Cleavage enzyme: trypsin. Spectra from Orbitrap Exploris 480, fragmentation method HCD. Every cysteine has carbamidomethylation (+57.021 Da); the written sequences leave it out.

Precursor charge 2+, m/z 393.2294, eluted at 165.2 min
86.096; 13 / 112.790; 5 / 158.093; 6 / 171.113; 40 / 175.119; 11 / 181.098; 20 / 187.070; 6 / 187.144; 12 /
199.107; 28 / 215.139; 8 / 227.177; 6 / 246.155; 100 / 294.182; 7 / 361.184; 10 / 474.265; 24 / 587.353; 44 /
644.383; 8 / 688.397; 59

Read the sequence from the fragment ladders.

The neutral mass calculated from the precursor m/z 393.2294 and charge 2+ is 784.444 Da.

Here is the y series, read from the C-terminus and starting from water plus a proton (19.018):
y1 175.119: +156.101 = R
y2 246.155: +71.036 = A
y3 361.184: +115.029 = D
y4 474.265: +113.081 = L/I
y5 587.353: +113.088 = L/I
y6 688.397: +101.044 = T
Step from the last y ion to MH+: 97.05 = P

The match is the peptide PTILDAR. Its calculated mass is 784.444 Da. These steps cannot tell L from I.

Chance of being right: 99%
Fragment matches: immonium L/I = 86.096, y_1-NH3 = 158.093, a_2 = 171.113, y_1 = 175.119, b_2-H2O = 181.098, internal DA = 187.070, internal TI-CO = 187.144, b_2 = 199.107, internal TI = 215.139, internal IL = 227.177, y_2 = 246.155, y_5++ = 294.182, y_3 = 361.184, y_4 = 474.265, y_5 = 587.353, y_6 = 688.397